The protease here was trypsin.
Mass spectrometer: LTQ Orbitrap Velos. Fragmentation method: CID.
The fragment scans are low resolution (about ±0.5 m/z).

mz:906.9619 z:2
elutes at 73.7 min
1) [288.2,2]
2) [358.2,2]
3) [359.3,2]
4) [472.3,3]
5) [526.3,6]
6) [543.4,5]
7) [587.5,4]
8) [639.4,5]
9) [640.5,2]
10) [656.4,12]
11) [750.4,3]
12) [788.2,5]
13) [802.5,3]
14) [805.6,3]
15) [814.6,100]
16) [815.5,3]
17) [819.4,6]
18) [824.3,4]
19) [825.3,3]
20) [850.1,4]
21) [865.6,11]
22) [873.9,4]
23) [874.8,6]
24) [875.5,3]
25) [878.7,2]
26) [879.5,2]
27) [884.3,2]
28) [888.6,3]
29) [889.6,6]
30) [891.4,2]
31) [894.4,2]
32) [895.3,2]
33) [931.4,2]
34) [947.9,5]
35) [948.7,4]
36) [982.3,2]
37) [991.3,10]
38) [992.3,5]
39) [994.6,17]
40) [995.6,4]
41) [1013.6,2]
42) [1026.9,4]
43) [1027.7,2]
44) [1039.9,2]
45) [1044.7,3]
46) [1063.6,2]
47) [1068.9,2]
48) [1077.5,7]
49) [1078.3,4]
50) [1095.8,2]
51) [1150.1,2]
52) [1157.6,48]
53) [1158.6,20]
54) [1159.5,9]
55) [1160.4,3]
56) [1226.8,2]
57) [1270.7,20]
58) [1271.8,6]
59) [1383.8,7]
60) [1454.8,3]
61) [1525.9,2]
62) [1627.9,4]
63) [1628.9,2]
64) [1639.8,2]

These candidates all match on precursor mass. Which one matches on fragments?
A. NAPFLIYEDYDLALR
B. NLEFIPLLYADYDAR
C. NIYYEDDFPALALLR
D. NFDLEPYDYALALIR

A fits best.

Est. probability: 99%
Ion assignments: 288.2 (y2), 359.3 (y3), 472.3 (y4), 526.3 (b5-NH3), 543.4 (b5), 587.5 (y5), 639.4 (b6-NH3), 640.5 (b6-NH3 iso1), 656.4 (b6), 750.4 (y6), 802.5 (b7-NH3), 814.6 (y13^2), 819.4 (b7), 850.1 (y14^2), 865.6 (y7), 931.4 (b8-NH3), 994.6 (y8), 995.6 (y8 iso1), 1063.6 (b9), 1157.6 (y9), 1158.6 (y9 iso1), 1270.7 (y10), 1271.8 (y10 iso1), 1383.8 (y11), 1454.8 (b12), 1525.9 (b13), 1627.9 (y13), 1628.9 (y13 iso1)